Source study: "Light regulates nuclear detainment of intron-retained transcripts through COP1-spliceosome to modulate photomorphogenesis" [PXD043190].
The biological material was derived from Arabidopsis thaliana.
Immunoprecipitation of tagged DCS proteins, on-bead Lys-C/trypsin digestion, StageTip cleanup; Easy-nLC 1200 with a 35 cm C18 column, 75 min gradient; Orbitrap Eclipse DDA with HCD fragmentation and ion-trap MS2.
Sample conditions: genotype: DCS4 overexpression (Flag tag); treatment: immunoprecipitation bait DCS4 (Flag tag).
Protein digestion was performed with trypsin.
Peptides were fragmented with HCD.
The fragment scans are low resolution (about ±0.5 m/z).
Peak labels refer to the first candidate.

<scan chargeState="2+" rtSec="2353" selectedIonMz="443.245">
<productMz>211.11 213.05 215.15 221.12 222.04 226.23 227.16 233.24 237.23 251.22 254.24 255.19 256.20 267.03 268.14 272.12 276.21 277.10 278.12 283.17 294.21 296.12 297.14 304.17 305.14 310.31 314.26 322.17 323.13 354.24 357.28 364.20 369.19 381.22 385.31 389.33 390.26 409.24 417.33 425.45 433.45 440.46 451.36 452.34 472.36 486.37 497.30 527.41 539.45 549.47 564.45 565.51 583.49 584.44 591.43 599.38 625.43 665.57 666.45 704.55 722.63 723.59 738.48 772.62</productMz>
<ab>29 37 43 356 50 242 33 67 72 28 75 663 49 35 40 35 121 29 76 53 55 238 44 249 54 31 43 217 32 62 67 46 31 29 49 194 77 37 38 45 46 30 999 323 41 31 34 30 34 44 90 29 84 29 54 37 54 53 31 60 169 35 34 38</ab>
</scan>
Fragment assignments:
255.19 → y2 +VH
354.24 → y3 +V
451.36 → y4 +P
226.23 → y4++
564.45 → y5 +I
722.63 → y7 +GT
221.12 → b2 +YG
322.17 → b3 +T
704.55 → y7-H2O
304.17 → b3-H2O
417.33 → b4-H2O
294.21 → a3
452.34 → y4 13C
565.51 → y5 13C
723.59 → y7 13C
Matches:
1. YGTIPVVH 99%
Modifications: none
Elemental formula: C42H64N10O11
Monoisotopic mass: 884.4756 Da
Cleavages seen: 6 of 7
Observed mass: 884.475 Da
Specificity: one end was not made by the enzyme
Residues the ladder does not order: V7-H8